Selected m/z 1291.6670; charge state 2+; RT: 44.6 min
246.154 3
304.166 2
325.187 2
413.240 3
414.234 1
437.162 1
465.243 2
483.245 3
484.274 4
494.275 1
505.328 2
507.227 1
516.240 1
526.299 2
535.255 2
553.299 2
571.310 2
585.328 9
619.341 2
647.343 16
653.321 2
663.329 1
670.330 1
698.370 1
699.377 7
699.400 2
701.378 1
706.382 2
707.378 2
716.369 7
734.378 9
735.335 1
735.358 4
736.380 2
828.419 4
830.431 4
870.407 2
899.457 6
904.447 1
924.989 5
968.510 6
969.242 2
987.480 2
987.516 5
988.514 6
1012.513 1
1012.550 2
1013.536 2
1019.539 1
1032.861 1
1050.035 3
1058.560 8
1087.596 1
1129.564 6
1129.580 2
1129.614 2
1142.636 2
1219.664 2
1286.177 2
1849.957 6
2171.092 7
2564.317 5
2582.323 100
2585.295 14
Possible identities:
  DLALAYSPGVAAPC[Carbamidomethyl]IAIAENPELAR 0.50
  DLALAYSPGVAAPC[Carbamidomethyl]LAIAENPELAR 0.50
Measured neutral mass: 2581.319 Da
Peak annotations, taking the likeliest candidate:
mz,ion
246.154,y2 +AR
585.328,y5 +PEL
699.377,y6 +N
828.419,y7 +E
899.457,y8 +A
1012.550,y9 +I
924.989,y18^2
968.510,y19^2 +S
1050.035,y20^2 +Y
413.240,b4
484.274,b5 +A
647.343,b6 +Y
734.378,b7 +S
987.516,b10 +PGV
1058.560,b11 +A
1129.580,b12 +A
670.330,y12-17^2
716.369,b7-18
619.341,a6
706.382,a7
2582.323,parent
325.187,int(PGVA)
988.514,b10+i

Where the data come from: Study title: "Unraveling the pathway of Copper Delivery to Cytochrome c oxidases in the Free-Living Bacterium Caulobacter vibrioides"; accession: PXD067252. Species of origin: Caulobacter vibrioides NA1000. Digestion enzyme: trypsin. Which instrument? timsTOF Pro.